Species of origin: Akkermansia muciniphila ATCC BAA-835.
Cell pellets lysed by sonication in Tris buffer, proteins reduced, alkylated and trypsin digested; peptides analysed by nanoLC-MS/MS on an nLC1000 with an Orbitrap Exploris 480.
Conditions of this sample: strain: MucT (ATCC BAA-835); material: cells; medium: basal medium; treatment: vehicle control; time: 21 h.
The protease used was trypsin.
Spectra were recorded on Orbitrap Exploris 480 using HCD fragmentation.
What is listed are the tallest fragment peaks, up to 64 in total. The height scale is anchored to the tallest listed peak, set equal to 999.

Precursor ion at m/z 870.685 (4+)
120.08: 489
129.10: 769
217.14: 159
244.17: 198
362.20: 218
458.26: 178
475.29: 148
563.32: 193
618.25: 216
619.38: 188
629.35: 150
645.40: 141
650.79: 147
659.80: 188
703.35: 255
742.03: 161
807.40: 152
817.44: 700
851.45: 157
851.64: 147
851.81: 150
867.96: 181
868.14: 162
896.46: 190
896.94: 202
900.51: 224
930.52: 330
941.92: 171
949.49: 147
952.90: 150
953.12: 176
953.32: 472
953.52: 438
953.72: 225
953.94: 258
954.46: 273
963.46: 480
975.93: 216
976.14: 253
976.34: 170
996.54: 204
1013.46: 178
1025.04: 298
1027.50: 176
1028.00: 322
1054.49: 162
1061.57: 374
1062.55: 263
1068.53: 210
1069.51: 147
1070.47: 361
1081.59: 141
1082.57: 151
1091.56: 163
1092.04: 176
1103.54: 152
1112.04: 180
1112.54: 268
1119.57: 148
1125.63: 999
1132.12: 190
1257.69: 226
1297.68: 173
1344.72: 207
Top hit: YFRDAMTGAGFTIGGKDHPISPVMLGDAVLSQK
Confidence: high
Next best: none in contention
Modified residues: none
Molecular formula: C155H243N41O46S2
Calculated mass: 3478.7377 Da
Intensity explained: 46%
Cleavages seen: 15 of 32
Source protein: 2-amino-3-ketobutyrate coenzyme A ligase (kbl, B2ULD3)
Residues: 309-341
Measured neutral mass: 3478.711 Da
What each peak is: 362.20 is y3+; 475.29 is y4+; 645.40 is y6+; 817.44 is y8+; 930.52 is y9+; 1061.57 is y10+; 1257.69 is y12+; 629.35 is y12++; 1344.72 is y13+; 996.54 is y19++; 1025.04 is y20++; 1081.59 is y21++; 1132.12 is y22++; 1013.46 is b9+; 1070.47 is b10+; 659.80 is b12++; 963.46 is b18++; 1068.53 is b20++; 1112.04 is b21++; 129.10 is y1-H2O+; 458.26 is y4-NH3+; 650.79 is b12-H2O++; 954.46 is b18-H2O++; 1103.54 is b21-NH3++; 120.08 is Imm-F; 1112.54 is b21++ isotope